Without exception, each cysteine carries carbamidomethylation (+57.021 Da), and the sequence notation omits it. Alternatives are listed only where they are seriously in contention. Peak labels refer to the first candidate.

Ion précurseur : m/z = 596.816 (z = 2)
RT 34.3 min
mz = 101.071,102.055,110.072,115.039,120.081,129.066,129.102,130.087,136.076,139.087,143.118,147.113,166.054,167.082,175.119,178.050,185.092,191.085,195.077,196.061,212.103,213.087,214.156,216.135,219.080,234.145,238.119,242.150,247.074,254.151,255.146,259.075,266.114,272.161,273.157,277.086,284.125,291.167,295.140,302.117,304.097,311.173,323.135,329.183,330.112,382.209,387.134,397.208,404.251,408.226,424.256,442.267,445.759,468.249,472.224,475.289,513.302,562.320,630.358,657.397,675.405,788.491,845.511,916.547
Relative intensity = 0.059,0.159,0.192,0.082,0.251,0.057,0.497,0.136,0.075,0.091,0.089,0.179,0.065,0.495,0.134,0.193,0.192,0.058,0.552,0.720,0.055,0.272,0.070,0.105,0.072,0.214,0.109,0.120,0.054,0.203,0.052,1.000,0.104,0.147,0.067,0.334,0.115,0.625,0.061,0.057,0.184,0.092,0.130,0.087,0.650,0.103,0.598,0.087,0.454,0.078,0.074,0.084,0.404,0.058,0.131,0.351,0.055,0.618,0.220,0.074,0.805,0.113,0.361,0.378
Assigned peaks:
259.075: b2-H2O
675.405: y7
330.112: b3-H2O
291.167: y3
562.320: y6
387.134: b4-H2O
129.102: y1-H2O
404.251: y4
916.547: y10
845.511: y9
475.289: y5
277.086: b2
213.087: b2-CH4SO
234.145: y2
254.151: int(LSA-H2O)
147.113: y1
102.055: a1
272.161: int(LSA)
130.087: y1-NH3
242.150: int(AGI)
284.125: b3-CH4SO
788.491: y8
216.135: y2-H2O
329.183: int(SALG)
657.397: y7-H2O
219.080: int(M[Oxidation]A)
273.157: y3-H2O
101.071: int(AG-CO)
191.085: int(M[Oxidation]A-CO)
129.066: int(AG)
Peptide matches:
1. EM[Oxidation]AGILSALGSK: 0.99
Modified residues: oxidation on M2
Matched intensity: 62%
Protein: Glutathione reductase, mitochondrial (GSR, P00390)
Species: Homo sapiens
Precursor neutral mass: 1191.617 Da

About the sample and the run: The origin of the sample is Homo sapiens. Experimental condition: clinical group: histologically normal; time: adult; material: B cells; extract: basic reversed-phase peptide fractionation; method: basic reversed-phase fractionation, LTQ Orbitrap Velos; fraction: 06. The peptide ions were fragmented by HCD.